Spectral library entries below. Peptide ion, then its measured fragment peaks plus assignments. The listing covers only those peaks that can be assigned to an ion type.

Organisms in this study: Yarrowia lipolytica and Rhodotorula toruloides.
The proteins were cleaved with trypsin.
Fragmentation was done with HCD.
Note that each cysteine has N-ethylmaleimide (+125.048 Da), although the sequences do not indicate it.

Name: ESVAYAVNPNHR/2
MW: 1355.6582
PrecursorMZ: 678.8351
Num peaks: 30
136.07 11 Imm-Y
175.12 17 y1+
199.07 13 b2-H2O+
207.11 4 int(AY-CO)
217.08 10 b2+
235.11 6 int(AY)
258.14 4 int(SVA)
298.14 38 b3-H2O+
306.14 3 int(AYA)
312.18 5 y2+
316.15 22 b3+
359.19 6 a4+
369.18 18 b4-H2O+
387.19 19 b4+
404.21 5 y7++
485.75 13 y8++
521.26 19 y9++
523.27 53 y4+
532.24 14 b5-H2O+
570.80 9 y10++
603.28 13 b6-H2O+
621.29 8 b6+
637.32 66 y5+
669.83 29 precursor-H2O++
670.32 7 precursor-NH3++
736.38 72 y6+
807.42 100 y7+
970.48 89 y8+
1041.52 63 y9+
1140.58 5 y10+
Confidence: 99%

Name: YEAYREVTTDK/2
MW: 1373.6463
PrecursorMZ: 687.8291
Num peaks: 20
129.10 26 y1-H2O+
130.09 23 y1-NH3+
136.07 37 Imm-Y
147.11 47 y1+
262.14 34 y2+
265.12 30 a2+
293.11 32 b2+
363.19 26 y3+
364.15 14 b3+
464.24 22 y4+
541.78 51 y9++
614.77 13 b10++
678.82 58 precursor-H2O++
812.36 16 b6+
911.43 36 b7+
994.48 17 b8-H2O+
1012.47 37 b8+
1082.55 39 y9+
1113.51 29 b9+
1228.54 100 b10+
Confidence: 99%